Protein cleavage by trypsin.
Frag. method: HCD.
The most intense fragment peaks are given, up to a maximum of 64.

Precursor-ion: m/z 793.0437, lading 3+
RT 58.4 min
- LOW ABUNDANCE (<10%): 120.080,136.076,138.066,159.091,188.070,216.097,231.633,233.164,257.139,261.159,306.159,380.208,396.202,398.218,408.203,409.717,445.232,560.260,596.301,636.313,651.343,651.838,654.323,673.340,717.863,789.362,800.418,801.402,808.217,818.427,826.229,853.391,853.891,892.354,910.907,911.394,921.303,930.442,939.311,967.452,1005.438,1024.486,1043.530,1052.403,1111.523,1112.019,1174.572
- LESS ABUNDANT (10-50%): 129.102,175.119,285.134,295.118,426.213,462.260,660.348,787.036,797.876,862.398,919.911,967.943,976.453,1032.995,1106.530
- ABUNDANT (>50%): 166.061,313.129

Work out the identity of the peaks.
y1 +R 175.119; y3 +MR 462.260; y3++ 231.633; y6 +QLD 818.427; y6++ 409.717; y9++ +MLE 596.301; y10++ +K 660.348; y11++ +D 717.863; y12++ +C[Carbamidomethyl] 797.876; y13++ +E 862.398; y14++ +D 919.911; y15++ +L 976.453; b3 +[Acetyl]-HFV 426.213; b5 +LD 654.323; y3-NH3 445.232; y4-NH3 560.260; y5-NH3 673.340; y6-H2O 800.418; y6-NH3 801.402; y7-NH3 930.442; y8-NH3 1043.530; y9-NH3 1174.572; y10-H2O++ 651.343; y10-NH3++ 651.838; y12-NH3++ 789.362; y13-H2O++ 853.391; y13-NH3++ 853.891; y14-H2O++ 910.907; y14-NH3++ 911.394; y15-H2O++ 967.452; y15-NH3++ 967.943; b3-H2O 408.203; b5-H2O 636.313; a3 398.218; p-H2O+++ 787.036; F immonium 120.080

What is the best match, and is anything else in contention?
- [Acetyl]-HFVLDEC[Carbamidomethyl]DKMLEQLDMRR: 0.99

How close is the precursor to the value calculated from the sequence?
By calculation the m/z is 793.0414, which means an error of +2.9 ppm.

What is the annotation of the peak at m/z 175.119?
m/z 175.119 is due to y1, that is, the last residue (R), charge 1+.

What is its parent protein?
ATP-dependent RNA helicase DDX39A (DDX39A, O00148), residues 191 to 208.